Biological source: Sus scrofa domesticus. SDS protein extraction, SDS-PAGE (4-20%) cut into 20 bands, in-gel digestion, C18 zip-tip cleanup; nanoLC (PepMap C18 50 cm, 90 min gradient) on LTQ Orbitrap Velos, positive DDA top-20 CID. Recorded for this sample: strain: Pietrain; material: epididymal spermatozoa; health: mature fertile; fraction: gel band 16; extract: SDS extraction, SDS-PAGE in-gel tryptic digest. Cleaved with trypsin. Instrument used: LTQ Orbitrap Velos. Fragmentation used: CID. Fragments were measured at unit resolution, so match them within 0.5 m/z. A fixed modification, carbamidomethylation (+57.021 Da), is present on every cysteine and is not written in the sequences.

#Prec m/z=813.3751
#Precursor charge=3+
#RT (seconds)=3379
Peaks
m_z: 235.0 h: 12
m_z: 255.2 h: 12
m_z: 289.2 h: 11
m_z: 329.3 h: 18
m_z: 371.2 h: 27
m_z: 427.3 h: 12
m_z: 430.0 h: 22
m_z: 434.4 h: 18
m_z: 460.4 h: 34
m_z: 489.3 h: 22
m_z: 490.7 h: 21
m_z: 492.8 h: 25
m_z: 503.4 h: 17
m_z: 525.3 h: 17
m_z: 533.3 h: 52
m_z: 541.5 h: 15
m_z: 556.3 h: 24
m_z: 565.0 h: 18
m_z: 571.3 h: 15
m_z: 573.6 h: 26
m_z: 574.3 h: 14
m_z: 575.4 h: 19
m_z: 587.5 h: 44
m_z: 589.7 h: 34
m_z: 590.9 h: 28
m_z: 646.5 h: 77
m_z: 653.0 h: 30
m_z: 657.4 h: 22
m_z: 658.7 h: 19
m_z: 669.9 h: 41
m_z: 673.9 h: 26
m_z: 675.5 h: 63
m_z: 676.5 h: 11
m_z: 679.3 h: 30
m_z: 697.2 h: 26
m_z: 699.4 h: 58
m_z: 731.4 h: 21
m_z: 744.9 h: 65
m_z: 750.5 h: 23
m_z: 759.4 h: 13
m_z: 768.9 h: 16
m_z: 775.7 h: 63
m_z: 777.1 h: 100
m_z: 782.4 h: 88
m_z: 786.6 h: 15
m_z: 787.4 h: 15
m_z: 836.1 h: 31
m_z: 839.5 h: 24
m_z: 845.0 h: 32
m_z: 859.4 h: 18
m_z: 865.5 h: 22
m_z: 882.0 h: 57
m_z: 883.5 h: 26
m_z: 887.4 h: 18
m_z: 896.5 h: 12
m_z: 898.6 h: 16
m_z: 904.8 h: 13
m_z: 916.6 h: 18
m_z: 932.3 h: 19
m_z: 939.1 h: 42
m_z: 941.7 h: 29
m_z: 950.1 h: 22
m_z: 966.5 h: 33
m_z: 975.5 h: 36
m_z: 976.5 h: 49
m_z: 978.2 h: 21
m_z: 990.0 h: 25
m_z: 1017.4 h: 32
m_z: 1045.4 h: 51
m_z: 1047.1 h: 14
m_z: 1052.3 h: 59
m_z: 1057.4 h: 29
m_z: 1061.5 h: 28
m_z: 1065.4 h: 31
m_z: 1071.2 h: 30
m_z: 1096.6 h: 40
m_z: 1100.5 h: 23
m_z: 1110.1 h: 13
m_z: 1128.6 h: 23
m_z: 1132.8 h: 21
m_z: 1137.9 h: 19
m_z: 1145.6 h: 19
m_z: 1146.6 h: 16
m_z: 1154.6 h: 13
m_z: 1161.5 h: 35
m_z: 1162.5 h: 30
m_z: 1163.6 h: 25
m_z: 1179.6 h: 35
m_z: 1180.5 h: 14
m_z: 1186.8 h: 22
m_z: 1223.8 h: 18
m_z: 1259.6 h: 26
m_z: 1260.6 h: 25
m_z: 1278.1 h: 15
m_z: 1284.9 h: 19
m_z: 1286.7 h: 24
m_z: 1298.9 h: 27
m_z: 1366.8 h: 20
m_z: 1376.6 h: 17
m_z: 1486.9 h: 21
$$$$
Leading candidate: RGM(ox)GAWPSWTLNCQN(deam)SDTLAR (confidence 0.80)
Annotated peaks: y4 = 460.4, b5 = 489.3, y9++ = 533.3, b10++ = 573.6, y5 = 575.4, b6 = 675.5, b6 isotope = 676.5, y7-H2O = 759.4, y7 = 777.1, b8 = 859.4, y8-H2O = 887.4, b16++ = 932.3, y16++ = 975.5, b17++ = 990.0, b9 = 1045.4, y9 = 1065.4, b20++ or y20-H2O++ = 1132.8, y10 = 1179.6, y10 isotope = 1180.5, b11 = 1259.6, b11 isotope = 1260.6